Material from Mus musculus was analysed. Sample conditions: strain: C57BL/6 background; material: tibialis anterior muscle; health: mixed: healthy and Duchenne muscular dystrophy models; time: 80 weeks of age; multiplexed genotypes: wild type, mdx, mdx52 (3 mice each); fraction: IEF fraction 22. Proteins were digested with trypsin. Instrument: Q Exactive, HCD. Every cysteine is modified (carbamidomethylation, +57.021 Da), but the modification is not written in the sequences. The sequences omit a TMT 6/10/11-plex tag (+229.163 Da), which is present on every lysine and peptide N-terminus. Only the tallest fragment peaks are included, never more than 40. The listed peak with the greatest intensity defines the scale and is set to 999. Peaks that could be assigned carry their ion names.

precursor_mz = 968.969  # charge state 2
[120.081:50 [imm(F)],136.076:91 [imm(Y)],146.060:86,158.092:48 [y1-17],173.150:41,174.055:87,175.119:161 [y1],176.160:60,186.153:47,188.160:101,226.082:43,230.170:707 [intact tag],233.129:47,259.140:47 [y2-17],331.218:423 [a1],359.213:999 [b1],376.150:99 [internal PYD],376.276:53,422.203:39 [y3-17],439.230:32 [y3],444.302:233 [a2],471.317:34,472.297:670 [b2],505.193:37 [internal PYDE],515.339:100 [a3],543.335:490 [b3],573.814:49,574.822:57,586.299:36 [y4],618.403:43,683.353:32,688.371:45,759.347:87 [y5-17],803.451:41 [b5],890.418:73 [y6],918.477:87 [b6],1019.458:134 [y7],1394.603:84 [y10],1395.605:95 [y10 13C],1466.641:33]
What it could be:
1. ELAPYDENW(kyn)FYTR	0.90
Elemental formula: C87[13C]4H126N19[15N]O27
Calculated monoisotopic mass: 1935.9206 Da
Intensity explained: 85%
From protein: Small ribosomal subunit protein eS19 (Rps19, Q9CZX8)
Precursor neutral mass: 1935.923 Da